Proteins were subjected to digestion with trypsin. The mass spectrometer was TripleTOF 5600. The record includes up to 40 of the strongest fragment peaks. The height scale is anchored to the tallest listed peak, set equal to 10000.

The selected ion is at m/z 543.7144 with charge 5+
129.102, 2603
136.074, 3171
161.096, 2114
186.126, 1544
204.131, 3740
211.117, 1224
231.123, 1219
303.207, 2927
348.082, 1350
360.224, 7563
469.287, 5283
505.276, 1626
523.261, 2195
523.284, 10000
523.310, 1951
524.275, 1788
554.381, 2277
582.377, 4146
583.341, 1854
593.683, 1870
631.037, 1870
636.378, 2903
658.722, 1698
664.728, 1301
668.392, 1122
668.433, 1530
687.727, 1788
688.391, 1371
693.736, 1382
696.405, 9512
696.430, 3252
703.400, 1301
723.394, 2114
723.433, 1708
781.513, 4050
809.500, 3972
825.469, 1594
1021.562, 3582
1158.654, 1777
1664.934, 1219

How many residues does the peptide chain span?
Peptide length = 26 residues.

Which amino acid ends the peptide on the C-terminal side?
Lysine, K.

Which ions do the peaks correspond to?
523.284: y5 | 696.405: b7 | 360.224: y4 | 469.287: b5 | 582.377: b6 | 809.500: b8 | 204.131: y2 | 1021.562: b10 | 136.074: Y immonium | 303.207: y3 | 636.378: y6 | 129.102: y1-H2O | 723.394: y7 | 631.037: b18³⁺ | 1158.654: b11 | 693.736: b20³⁺ | 664.728: b19³⁺ | 703.400: b13-H2O²⁺ | 211.117: b2-NH3

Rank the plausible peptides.
- ARIAGINIPDHKHAVIALTSIYGVGK 99%

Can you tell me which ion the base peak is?
Ion y5 is the peak at m/z 523.284: the last 5 residues (YGVGK), charge 1+.

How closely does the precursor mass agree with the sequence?
m/z (calc) = 543.7151; error = -1.3 ppm.

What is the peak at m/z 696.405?
m/z 696.405: b7, the first 7 residues (ARIAGIN), charge 1+.

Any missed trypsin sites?
2 left uncut: after R2 and K12.